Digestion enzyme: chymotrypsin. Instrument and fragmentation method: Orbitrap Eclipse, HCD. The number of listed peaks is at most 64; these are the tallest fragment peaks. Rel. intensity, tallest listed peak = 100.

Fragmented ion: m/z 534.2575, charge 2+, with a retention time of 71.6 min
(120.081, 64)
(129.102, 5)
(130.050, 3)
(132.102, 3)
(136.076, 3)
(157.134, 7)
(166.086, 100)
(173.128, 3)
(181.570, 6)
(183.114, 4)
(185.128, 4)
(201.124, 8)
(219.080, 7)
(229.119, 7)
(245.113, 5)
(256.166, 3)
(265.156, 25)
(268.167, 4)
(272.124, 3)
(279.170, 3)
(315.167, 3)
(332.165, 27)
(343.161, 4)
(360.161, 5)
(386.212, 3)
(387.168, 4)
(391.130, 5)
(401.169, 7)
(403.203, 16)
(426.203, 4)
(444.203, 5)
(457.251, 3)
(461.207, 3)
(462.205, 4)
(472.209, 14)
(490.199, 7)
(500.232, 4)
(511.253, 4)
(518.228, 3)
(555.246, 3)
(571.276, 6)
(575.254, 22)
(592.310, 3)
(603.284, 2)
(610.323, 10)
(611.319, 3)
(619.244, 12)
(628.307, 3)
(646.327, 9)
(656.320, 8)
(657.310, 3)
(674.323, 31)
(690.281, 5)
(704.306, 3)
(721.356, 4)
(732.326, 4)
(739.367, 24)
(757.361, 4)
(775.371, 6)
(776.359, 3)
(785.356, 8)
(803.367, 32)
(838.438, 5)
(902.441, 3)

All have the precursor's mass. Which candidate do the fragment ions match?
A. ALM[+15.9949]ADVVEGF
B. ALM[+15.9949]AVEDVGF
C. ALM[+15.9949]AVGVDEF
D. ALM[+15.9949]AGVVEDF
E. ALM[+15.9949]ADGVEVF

(E)
b and y ions with a match: 6 for A, 5 for B, 5 for C, 5 for D and 10 for E.

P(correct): 0.99
Explained peaks: {"y1": 166.086, "y2": 265.156, "b2": 185.128, "b3": 332.165, "b4": 403.203, "b5": 518.228, "b6": 575.254, "b7": 674.323, "b8": 803.367, "b9": 902.441, "b3-CH4SO": 268.167, "b6-CH4SO": 511.253, "b7-CH4SO": 610.323, "b7-H2O": 656.320, "b8-CH4SO": 739.367, "b8-H2O": 785.356, "b9-CH4SO": 838.438, "a2": 157.134, "a7": 646.327, "a8": 775.371, "VE-CO internal": 201.124, "M[+15.9949]A internal": 219.080, "VE internal": 229.119, "DGV internal": 272.124, "ADGV internal": 343.161, "M[+15.9949]ADG internal": 391.130, "DGVE internal": 401.169, "immonium F": 120.081}